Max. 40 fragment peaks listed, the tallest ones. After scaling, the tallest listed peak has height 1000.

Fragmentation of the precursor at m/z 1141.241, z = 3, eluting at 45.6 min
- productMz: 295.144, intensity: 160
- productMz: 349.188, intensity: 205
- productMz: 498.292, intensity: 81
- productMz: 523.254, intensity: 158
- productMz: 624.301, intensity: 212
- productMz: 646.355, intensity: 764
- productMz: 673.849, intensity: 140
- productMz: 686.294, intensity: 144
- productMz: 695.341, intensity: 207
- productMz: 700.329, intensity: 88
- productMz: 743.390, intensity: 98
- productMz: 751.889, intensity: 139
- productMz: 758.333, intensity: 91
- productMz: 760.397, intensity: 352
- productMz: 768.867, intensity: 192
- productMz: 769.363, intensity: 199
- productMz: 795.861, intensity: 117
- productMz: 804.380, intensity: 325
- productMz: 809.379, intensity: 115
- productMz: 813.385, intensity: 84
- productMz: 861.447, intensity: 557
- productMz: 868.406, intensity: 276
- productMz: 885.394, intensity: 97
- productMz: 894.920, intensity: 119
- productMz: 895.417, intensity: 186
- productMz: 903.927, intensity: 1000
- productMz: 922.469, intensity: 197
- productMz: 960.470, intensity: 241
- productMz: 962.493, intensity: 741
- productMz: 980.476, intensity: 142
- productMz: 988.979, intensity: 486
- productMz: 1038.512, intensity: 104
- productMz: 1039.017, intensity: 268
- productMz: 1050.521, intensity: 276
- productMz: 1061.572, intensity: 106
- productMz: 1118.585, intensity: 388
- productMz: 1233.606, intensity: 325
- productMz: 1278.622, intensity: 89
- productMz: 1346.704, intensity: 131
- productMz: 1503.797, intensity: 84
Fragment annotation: 349.188 y3; 646.355 y6; 760.397 y7; 861.447 y8; 962.493 y9; 1061.572 y10; 1118.585 y11; 1233.606 y12; 1346.704 y13; 673.849 y13++; 751.889 y15++; 295.144 b2; 523.254 b4; 624.301 b5; 695.341 b6; 809.379 b7; 922.469 b8; 1050.521 b9; 1278.622 b11
Top candidate: FFIDTANLQDIEEAQALGVLDGVTTNPSLMAK
Chance of being right: 0.99
Chemical formula: C151H241N37O51S; Monoisotopic mass: 3420.7123 Da; Share of listed intensity explained: 54%; Neutral mass: 3420.701 Da

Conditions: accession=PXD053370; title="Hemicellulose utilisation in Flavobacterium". The sample was taken from Flavobacterium sp. F52. Conditions of this sample: strain: DSM2064 (UW101); material: whole cells; medium: minimal A medium with xyloglucan. Enzymatic digestion was performed using trypsin. Spectra were acquired on Orbitrap Fusion.